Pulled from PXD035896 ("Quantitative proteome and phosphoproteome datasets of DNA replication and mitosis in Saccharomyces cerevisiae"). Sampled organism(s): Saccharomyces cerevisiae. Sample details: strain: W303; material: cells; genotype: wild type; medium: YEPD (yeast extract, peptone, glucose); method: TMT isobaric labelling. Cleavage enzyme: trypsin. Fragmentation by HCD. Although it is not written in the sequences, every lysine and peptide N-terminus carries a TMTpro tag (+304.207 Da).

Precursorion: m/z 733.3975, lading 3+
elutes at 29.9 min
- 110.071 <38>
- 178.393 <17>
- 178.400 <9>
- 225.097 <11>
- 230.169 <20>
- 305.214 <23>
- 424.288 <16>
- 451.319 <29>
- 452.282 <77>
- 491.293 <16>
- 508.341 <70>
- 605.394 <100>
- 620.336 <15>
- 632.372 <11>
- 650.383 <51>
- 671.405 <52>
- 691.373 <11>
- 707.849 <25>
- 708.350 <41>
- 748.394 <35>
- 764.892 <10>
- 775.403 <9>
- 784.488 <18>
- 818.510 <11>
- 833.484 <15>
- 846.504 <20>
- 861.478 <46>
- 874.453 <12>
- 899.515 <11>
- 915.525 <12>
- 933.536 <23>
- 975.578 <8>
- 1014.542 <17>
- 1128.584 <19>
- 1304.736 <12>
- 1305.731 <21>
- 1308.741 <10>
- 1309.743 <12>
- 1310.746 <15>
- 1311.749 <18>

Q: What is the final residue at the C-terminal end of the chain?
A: Residue: lysine (K).

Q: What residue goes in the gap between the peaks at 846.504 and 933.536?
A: Delta = 87.032; match: serine (S) (residue mass 87.032).

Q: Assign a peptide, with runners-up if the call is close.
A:
* FPTPVSHNDDLYGK (prob. 99%)

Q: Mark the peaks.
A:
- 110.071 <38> imm(H)
- 178.393 <17> unknown
- 178.400 <9> unknown
- 225.097 <11> internal SH
- 230.169 <20> unknown
- 305.214 <23> cleaved tag
- 424.288 <16> a1
- 451.319 <29> y1
- 452.282 <77> b1
- 491.293 <16> unknown
- 508.341 <70> y2
- 605.394 <100> unknown
- 620.336 <15> unknown
- 632.372 <11> b3-H2O
- 650.383 <51> b3
- 671.405 <52> y3
- 691.373 <11> unknown
- 707.849 <25> b10++
- 708.350 <41> b10++ iso1
- 748.394 <35> unknown
- 764.892 <10> unknown
- 775.403 <9> unknown
- 784.488 <18> y4
- 818.510 <11> a5
- 833.484 <15> unknown
- 846.504 <20> b5
- 861.478 <46> unknown
- 874.453 <12> unknown
- 899.515 <11> y5
- 915.525 <12> b6-H2O
- 933.536 <23> b6
- 975.578 <8> unknown
- 1014.542 <17> y6
- 1128.584 <19> y7
- 1304.736 <12> unknown
- 1305.731 <21> unknown
- 1308.741 <10> unknown
- 1309.743 <12> unknown
- 1310.746 <15> unknown
- 1311.749 <18> unknown
Apparently also in the isolation window: WEAGIPGK (2+, m/z 733.44): 605.394 is y3, 620.336 is b2, 691.373 is b3, 748.394 is b4, 861.478 is b5, 975.578 is y7